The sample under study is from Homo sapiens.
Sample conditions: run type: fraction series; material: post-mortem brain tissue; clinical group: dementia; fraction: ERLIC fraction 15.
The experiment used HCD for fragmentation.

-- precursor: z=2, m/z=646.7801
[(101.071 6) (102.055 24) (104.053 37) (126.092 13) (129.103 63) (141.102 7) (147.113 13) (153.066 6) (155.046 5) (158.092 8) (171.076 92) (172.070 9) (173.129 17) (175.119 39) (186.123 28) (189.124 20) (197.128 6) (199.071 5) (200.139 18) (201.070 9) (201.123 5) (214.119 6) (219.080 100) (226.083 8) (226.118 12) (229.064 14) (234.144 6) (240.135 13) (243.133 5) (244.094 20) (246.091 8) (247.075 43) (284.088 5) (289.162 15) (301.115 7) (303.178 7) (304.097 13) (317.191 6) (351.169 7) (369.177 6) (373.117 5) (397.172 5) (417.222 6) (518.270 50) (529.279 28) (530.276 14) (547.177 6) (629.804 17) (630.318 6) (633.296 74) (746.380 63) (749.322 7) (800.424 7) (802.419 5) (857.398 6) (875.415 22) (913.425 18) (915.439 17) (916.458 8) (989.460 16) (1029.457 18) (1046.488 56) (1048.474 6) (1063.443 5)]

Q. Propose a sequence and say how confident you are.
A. DMGNEIDTQNR
ID confidence: 99%
Next best: none

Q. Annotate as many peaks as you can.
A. {"imm(Q)": 101.071, "imm(E)": 102.055, "imm(M)": 104.053, "y1-NH3": 158.092, "int. GN": 172.070, "y1": 175.119, "a2": 219.080, "int. NE-H2O": 226.083, "b2-H2O": 229.064, "int. EI": 243.133, "int. NE": 244.094, "b2": 247.075, "y2": 289.162, "int. GNE": 301.115, "b3": 304.097, "y3": 417.222, "y4": 518.270, "b5": 547.177, "y5": 633.296, "y6": 746.380, "y7": 875.415, "y8": 989.460, "y9-NH3": 1029.457, "y9": 1046.488}

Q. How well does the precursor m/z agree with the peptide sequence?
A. The calculated value is m/z 646.7804, and the resulting error is -0.5 ppm.

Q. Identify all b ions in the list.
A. b2, b3 and b5.